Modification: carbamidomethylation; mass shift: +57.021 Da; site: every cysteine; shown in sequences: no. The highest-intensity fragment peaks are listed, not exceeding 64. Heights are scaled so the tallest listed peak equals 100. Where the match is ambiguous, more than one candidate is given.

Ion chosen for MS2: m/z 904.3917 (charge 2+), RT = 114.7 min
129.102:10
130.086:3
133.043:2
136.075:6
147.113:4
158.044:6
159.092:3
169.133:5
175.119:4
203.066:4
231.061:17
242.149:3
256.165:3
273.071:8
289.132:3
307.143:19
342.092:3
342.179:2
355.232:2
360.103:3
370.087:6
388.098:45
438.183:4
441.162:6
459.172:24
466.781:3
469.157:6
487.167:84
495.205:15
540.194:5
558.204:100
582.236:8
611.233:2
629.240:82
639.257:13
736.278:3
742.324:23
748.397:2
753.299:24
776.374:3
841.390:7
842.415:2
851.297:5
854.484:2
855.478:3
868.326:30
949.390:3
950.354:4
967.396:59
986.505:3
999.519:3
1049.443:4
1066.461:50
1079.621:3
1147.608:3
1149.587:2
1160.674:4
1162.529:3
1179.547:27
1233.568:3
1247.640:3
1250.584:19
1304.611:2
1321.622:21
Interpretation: (+27.99)-EDDVAALVVDNGSGMCK, good
Modified residues: formylation on the N-terminus | Precursor error: -4.2 ppm | Bond coverage: 16 of 16 | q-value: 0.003 | Observed mass: 1806.769 Da
Labelled peaks:
129.102 → y1-H2O
130.086 → y1-NH3
133.043 → Imm-C(cam)
147.113 → y1
158.044 → b1
203.066 → internal-DD-CO
231.061 → internal-DD
242.149 → internal-VAA
256.165 → internal-AAL
273.071 → b2
289.132 → y2-H2O
307.143 → y2
355.232 → internal-VAAL
360.103 → a3
370.087 → b3-H2O
388.098 → b3
438.183 → y3
459.172 → a4
469.157 → b4-H2O
487.167 → b4
495.205 → y4
540.194 → b5-H2O
558.204 → b5
582.236 → y5
611.233 → b6-H2O
629.240 → b6
639.257 → y6
736.278 → y7-NH3
742.324 → b7
753.299 → y7
841.390 → b8
851.297 → y8-NH3
868.326 → y8
949.390 → y9-H2O
967.396 → y9
1049.443 → y10-NH3
1066.461 → y10
1162.529 → y11-NH3
1179.547 → y11
1233.568 → y12-NH3
1250.584 → y12
1321.622 → y13

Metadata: Source species: Nematostella vectensis. Enzyme: trypsin. Fragmentation: HCD; instrument: Q Exactive.